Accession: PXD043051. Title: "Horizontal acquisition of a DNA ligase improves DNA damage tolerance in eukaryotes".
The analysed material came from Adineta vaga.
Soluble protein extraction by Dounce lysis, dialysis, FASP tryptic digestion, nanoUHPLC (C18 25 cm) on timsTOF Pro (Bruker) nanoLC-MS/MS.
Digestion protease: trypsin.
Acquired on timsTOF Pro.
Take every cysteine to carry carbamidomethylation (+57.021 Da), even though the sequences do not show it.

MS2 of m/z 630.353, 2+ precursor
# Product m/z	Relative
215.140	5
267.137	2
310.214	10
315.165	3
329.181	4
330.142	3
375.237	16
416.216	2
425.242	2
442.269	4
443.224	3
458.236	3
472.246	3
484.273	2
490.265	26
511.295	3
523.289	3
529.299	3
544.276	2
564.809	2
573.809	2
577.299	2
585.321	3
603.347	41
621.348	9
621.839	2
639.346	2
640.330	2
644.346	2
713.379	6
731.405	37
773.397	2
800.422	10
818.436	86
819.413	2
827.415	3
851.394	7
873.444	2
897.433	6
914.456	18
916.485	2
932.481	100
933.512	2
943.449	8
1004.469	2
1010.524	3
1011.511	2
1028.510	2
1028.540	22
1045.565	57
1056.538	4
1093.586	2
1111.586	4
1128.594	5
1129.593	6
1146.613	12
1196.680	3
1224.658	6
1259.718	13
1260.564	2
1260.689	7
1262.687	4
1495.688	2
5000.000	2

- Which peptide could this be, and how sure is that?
    LTLNSQIDSLR: high, 99%

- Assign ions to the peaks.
  m/z 932.481: y8
m/z 818.436: y7
m/z 1045.565: y9
m/z 603.347: y5
m/z 731.405: y6
m/z 490.265: y4
m/z 1028.540: y9-NH3
m/z 375.237: y3
m/z 1146.613: y10
m/z 800.422: y7-H2O
m/z 310.214: b3-H2O
m/z 621.348: precursor-H2O^2
m/z 1129.593: y10-NH3
m/z 1128.594: y10-H2O
m/z 215.140: b2
m/z 442.269: b4
m/z 329.181: int TLN
m/z 523.289: y9^2
m/z 458.236: y8-NH3^2
m/z 529.299: b5
m/z 511.295: b5-H2O
m/z 330.142: int NSQ
m/z 472.246: y4-H2O
m/z 443.224: int LNSQ
m/z 315.165: int LNS
m/z 573.809: y10^2
m/z 621.839: precursor-NH3^2
m/z 416.216: int TLNS
m/z 564.809: y10-H2O^2
m/z 639.346: b6-H2O
m/z 640.330: b6-NH3
m/z 425.242: b4-NH3

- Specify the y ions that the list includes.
  y3, y4, y5, y6, y7, y8, y9 and y10.

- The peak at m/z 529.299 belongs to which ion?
  m/z 529.299 = b5; the first 5 residues (LTLNS), charge 1+.